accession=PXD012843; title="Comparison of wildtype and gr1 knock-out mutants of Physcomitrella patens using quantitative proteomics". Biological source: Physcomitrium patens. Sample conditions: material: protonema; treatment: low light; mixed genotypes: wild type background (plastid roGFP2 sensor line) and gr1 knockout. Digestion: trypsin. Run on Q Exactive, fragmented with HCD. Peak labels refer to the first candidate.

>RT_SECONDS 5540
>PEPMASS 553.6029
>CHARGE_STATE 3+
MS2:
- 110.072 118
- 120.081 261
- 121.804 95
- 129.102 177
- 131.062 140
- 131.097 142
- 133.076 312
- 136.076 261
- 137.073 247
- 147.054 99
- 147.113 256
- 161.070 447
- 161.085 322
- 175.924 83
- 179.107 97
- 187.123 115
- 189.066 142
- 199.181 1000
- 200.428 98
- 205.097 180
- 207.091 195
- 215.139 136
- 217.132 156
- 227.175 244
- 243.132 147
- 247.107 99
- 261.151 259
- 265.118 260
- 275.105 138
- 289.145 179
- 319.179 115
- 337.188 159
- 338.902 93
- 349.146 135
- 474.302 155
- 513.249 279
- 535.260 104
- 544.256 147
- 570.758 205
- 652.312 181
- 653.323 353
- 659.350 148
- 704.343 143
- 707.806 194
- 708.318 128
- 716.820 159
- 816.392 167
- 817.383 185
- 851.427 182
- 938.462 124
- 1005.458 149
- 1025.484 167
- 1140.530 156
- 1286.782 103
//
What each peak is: {"147.113": "y1", "474.302": "y4", "851.427": "y7", "938.462": "y8", "1025.484": "y9", "513.249": "y9^2+", "1140.530": "y10", "570.758": "y10^2+", "716.820": "y12^2+", "227.175": "b2", "129.102": "y1-H2O", "707.806": "y12-H2O^2+", "199.181": "a2", "120.081": "immonium F", "136.076": "immonium Y"}
Peptide candidates:
1) LIEYDSSFDDAQKK - confident, 99%
Mods: none
Precursor error: +2.0 ppm
Organism: Physcomitrium patens
Order not fixed by the main ion series: E3-Y4, F8-D10, A11-K13